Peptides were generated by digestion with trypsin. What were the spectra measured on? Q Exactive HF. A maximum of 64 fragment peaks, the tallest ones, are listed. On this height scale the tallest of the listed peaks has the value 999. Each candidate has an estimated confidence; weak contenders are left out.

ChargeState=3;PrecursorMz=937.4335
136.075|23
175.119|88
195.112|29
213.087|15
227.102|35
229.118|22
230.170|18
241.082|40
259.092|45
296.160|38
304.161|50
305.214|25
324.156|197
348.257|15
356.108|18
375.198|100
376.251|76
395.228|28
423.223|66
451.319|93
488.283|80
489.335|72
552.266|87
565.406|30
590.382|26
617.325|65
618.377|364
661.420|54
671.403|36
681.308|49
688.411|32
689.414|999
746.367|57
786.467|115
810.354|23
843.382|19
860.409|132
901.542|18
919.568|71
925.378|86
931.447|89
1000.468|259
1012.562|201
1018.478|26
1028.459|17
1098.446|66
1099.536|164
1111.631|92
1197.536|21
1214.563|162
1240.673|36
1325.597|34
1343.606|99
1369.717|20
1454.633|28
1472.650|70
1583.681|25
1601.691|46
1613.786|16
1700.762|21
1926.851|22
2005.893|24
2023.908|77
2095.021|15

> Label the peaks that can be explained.
175.119 -> y1, 304.161 -> y2, 375.198 -> y3, 488.283 -> y4, 617.325 -> y5, 746.367 -> y6, 860.409 -> y7, 931.447 -> y8, 1098.446 -> y9, 376.251 -> b1, 489.335 -> b2, 618.377 -> b3, 689.414 -> b4, 786.467 -> b5, 1012.562 -> b7, 1111.631 -> b8, 1240.673 -> b9, 1369.717 -> b10, 1613.786 -> b12, 843.382 -> y7-17, 1000.468 -> y9-98, 1099.536 -> y10-98, 1214.563 -> y11-98, 1343.606 -> y12-98, 1472.650 -> y13-98, 1601.691 -> y14-98, 1700.762 -> y15-98, 1926.851 -> y17-98, 2023.908 -> y18-98, 671.403 -> b4-18, 348.257 -> a1, 590.382 -> a3, 661.420 -> a4, 195.112 -> int PP, 227.102 -> int PE, 229.118 -> int EV, 241.082 -> int EE-18, 259.092 -> int EE, 324.156 -> int PPE, 423.223 -> int PPEV, 552.266 -> int PPEVE, 681.308 -> int PPEVEE, 305.214 -> intact tag

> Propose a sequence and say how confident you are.
#1 [TMTpro]-ALEAPPEVEEEDVS[Phospho]ANEELAER (0.99)

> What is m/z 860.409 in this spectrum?
m/z 860.409 corresponds to y7, i.e. the last 7 residues (NEELAER), charge 1+.

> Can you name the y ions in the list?
y1, y2, y3, y4, y5, y6, y7, y8 and y9.

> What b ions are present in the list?
b1, b2, b3, b4, b5, b7, b8, b9, b10 and b12.

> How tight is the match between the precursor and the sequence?
The theoretical value, m/z 937.4362, yields a relative error of -2.9 ppm.